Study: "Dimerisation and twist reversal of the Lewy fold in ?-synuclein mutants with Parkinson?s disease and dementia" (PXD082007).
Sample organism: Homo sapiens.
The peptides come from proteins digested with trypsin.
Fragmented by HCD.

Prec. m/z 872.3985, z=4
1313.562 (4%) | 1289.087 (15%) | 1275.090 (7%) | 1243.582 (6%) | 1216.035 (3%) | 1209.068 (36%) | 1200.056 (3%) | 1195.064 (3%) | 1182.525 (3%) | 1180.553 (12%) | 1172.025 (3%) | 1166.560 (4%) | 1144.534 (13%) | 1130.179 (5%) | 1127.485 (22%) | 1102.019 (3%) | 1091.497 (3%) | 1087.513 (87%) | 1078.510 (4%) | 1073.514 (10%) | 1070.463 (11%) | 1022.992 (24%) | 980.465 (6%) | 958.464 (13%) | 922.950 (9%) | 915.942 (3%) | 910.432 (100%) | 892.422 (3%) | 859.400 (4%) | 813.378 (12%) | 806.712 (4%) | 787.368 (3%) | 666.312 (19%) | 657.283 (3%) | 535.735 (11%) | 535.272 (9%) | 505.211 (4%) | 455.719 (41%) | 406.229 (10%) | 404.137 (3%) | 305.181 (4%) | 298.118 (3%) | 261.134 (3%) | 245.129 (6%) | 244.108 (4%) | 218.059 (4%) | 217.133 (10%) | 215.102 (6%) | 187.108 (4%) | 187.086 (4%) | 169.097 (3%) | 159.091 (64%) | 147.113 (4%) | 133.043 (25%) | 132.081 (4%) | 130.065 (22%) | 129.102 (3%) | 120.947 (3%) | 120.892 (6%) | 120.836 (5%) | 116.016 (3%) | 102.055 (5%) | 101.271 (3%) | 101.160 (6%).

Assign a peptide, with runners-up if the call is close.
{"VDLESEREVSSSEGRALAEEWGC(cam)PFMETSAK": 0.99}

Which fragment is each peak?
- 147.113: y1
- 305.181: y3
- 406.229: y4
- 535.272: y5
- 666.312: y6
- 813.378: y7
- 910.432: y8
- 455.719: y8 2+
- 1070.463: y9
- 535.735: y9 2+
- 1127.485: y10
- 1313.562: y11
- 657.283: y11 2+
- 1172.025: y21 2+
- 1091.497: y29 3+
- 215.102: b2
- 922.950: b17 2+
- 1022.992: b19 2+
- 1087.513: b20 2+
- 1180.553: b21 2+
- 787.368: b21 3+
- 1209.068: b22 2+
- 1289.087: b23 2+
- 129.102: y1-H2O
- 892.422: y8-H2O
- 1078.510: b20-H2O 2+
- 1200.056: b22-H2O 2+
- 187.108: a2
- 217.133: internal-PF-CO
- 218.059: internal-GC(cam)
- 244.108: internal-WG
- 245.129: internal-PF
- 404.137: internal-WGC(cam)
- 505.211: internal-PFME
- 102.055: imm E
- 133.043: imm C(cam)
- 159.091: imm W